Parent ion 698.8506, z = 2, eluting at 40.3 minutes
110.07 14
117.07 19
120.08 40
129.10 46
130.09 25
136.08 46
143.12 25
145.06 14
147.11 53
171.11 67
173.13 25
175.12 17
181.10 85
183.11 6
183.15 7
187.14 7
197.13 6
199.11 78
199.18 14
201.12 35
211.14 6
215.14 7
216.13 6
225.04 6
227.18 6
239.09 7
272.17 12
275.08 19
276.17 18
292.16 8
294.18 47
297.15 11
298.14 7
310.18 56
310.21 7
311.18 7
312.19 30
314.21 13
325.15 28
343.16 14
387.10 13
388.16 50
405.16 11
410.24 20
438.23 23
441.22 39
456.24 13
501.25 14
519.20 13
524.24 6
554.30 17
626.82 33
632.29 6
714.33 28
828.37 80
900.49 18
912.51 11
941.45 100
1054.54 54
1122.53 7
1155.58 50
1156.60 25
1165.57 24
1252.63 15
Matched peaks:
y(1) +K: 147.11
y(2) +Y: 310.18
y(3) +M: 441.22
y(4) +L: 554.30
y(5) +C[+57.0215]: 714.33
y(6) +N: 828.37
y(7) +L: 941.45
y(8) +L: 1054.54
y(9) +T: 1155.58
y(10) +P: 1252.63
y(10)²⁺: 626.82
b(2) +GS: 145.06
b(4) +PT: 343.16
b(5) +L: 456.24
y(1)-H2O: 129.10
y(1)-NH3: 130.09
y(2)-H2O: 292.16
b(4)-H2O: 325.15
b(5)-H2O: 438.23
a(2): 117.07
internal PT-CO: 171.11
internal PT-H2O: 181.10
internal TL-CO: 187.14
internal TL-H2O: 197.13
internal PT: 199.11
internal LL-CO: 199.18
internal TL: 215.14
internal LL: 227.18
internal NC[+57.0215]: 275.08
internal PTL-H2O: 294.18
internal PTL: 312.19
internal LNC[+57.0215]: 388.16
internal LLNC[+57.0215]: 501.25
internal NC[+57.0215]LM: 519.20
immonium Y: 136.08
Peptide call: GSPTLLNC[+57.0215]LMYK
Match confidence: 99%
Close rivals: none close
Modified residues: carbamidomethylation on C8
Molecular formula: C61H101N15O18S2
Calculated monoisotopic mass: 1395.6890 Da
Precursor mass error: -1.7 ppm
Protein's organism: Homo sapiens
Observed mass: 1395.687 Da

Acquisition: The sample derives from Homo sapiens. Experimental condition: run type: fraction series; strain: HCCLM3; material: cells; health: hepatocellular carcinoma; method: Q Exactive, data-dependent LC-MS/MS. For these spectra the fragmentation method was HCD.